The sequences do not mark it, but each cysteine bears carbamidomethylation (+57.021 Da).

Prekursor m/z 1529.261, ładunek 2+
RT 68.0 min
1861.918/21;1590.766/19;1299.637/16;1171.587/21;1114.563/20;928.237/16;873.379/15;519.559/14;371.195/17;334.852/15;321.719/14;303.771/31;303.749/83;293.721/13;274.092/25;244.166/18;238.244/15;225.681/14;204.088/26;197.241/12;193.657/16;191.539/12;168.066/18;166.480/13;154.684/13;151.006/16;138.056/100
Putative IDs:
1) ELEQVCNPIITGLYQGAGGPGAGGFGAQAPK	about even, 60%
Fragment matches: y2 at 244.166; LEQ internal at 371.195; b7 at 873.379; y13 at 1114.563; y14 at 1171.587; y16 at 1299.637; y18 at 1590.766; y21 at 1861.918

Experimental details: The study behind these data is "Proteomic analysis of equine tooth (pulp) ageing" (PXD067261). The biological source of the sample is Equus caballus. Recorded for this sample: material: dental pulp of cheek tooth; extract: guanidine hydrochloride extract. Protease for the digest: trypsin. The mass spectrometer was Q Exactive HF.